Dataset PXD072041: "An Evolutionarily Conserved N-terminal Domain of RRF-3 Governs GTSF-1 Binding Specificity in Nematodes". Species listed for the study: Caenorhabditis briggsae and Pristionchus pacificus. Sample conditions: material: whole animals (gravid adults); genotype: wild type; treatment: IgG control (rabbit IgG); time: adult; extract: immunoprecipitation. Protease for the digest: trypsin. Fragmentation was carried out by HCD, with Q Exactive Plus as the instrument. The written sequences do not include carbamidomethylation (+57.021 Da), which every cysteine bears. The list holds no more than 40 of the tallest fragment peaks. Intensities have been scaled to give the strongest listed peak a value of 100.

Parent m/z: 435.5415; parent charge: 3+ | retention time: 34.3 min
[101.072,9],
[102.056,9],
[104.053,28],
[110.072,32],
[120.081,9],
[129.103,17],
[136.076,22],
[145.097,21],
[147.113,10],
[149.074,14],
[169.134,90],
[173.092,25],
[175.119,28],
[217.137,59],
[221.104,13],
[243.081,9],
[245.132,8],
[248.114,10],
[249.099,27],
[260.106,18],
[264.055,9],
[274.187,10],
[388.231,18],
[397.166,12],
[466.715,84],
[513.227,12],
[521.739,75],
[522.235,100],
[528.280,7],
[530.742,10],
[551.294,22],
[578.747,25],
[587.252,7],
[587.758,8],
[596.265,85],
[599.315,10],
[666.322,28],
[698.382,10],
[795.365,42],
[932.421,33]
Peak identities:
522.24  y8-NH3(2+)
596.27  y9(2+)
466.72  y7(2+)
521.74  y8-H2O(2+)
217.14  a2
795.37  y6
932.42  y7
110.07  imm. H
666.32  y5
175.12  y1
104.05  imm. M
136.08  imm. Y
551.29  y4
388.23  y3
260.11  int(MQ)
397.17  int(MQH)
530.74  y8(2+)
274.19  y2
102.06  imm. E
101.07  imm. Q
245.13  b2
Best match: LMQHEDYNVR 0.99
Modified residues: none
Molecular formula: C55H85N17O18S
Calculated mass: 1303.5979 Da
Precursor mass error: +3.6 ppm
Intensity explained: 69%
Bonds covered: 9 of 9
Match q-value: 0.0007
From protein: Importin subunit alpha (WBGene00274263, A0A2A6BMB6)
Residues: 290-299
Protein's organism: Pristionchus pacificus